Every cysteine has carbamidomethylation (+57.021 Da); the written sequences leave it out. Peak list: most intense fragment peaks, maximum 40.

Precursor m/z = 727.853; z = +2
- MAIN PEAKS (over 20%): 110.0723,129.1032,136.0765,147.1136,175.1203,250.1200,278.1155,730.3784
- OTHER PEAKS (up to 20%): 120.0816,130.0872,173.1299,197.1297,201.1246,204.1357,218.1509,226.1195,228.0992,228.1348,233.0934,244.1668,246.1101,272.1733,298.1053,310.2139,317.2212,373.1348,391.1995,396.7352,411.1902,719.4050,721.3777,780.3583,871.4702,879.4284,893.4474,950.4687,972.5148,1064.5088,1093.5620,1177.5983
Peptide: NYLNACTTAEVAK
Confidence: secure
PTMs: only the fixed ones
Formula: C61H99N17O22S
Matched intensity: 47%
Backbone bonds with an ion: 8 of 12
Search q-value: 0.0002
Taxon: Candida albicans
Measured neutral mass: 1453.691 Da
Residues whose order the peaks leave open: N1-Y2, T7-E10
Ions assigned: y1-H2O+ (129.1032), y1-NH3+ (130.0872), Y immonium (136.0765), y1+ (147.1136), y2-NH3+ (201.1246), y2+ (218.1509), internal LN (228.1348), a2+ (250.1200), b2+ (278.1155), y3+ (317.2212), b3+ (391.1995), y7+ (719.4050), y8+ (879.4284), y9+ (950.4687), y10+ (1064.5088), y11+ (1177.5983)

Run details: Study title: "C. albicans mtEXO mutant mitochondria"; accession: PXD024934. Sample source (organism): Candida albicans. Conditions of this sample: material: isolated mitochondria; extract: FASP trypsin digest. Protease for the digest: trypsin. Peptides were fragmented with HCD and the spectra were recorded on LTQ Orbitrap Elite.